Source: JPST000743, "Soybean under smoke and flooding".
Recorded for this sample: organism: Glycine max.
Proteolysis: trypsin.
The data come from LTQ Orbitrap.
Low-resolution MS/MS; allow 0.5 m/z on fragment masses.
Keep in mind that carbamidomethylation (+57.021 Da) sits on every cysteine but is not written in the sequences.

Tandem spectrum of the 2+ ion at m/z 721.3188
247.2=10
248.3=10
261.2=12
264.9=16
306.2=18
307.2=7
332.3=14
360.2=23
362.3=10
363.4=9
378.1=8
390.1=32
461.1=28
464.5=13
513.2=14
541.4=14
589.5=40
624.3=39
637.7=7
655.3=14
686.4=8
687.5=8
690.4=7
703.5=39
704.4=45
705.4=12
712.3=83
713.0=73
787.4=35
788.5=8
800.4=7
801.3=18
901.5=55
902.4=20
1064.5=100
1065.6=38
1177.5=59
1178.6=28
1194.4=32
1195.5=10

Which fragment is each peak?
{"y4+": 464.5, "y5+": 624.3, "y6+": 787.4, "y7+": 901.5, "y8+": 1064.5, "y9+": 1177.5, "y9++": 589.5, "b2+": 264.9, "b3+": 378.1, "b4+": 541.4, "b5+": 655.3, "b9+": 1194.4, "b2-H2O+": 247.2, "b3-H2O+": 360.2, "b6-H2O+": 800.4, "b6-NH3+": 801.3, "a4+": 513.2, "prec-H2O++": 712.3, "y6+ isotope": 788.5, "y7+ isotope": 902.4, "y8+ isotope": 1065.6, "y9+ isotope": 1178.6, "b9+ isotope": 1195.5}

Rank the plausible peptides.
YTIYNYCTDTK, 99%

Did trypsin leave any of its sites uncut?
None.